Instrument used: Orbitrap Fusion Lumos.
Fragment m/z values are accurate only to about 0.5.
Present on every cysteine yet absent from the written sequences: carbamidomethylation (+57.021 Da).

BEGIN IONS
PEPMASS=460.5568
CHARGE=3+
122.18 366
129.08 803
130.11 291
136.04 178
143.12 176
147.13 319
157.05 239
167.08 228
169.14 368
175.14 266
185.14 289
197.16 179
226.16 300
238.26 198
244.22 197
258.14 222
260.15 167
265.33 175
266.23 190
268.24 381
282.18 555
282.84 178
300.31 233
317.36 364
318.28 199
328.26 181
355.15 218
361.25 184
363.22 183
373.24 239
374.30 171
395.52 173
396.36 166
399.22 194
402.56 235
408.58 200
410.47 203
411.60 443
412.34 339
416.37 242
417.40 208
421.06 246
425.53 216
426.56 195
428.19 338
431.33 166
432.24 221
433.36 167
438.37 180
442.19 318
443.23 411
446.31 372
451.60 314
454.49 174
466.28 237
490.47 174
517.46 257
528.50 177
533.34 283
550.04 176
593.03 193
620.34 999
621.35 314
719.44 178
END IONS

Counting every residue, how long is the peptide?
13 amino acid residues.

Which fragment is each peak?
* 122.18 = b2^2
* 129.08 = y1-18
* 147.13 = y1
* 226.16 = b2-17
* 260.15 = y2
* 282.18 = b6-98^2 or b3-18
* 317.36 = y3
* 428.19 = parent-98^3
* 443.23 = y9-98^2
* 446.31 = y4
* 466.28 = b5-98
* 533.34 = y5
* 620.34 = y6
* 621.35 = y6 13C
* 719.44 = y7

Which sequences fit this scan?
NKGPS(ph)PVSSEGIK (0.99)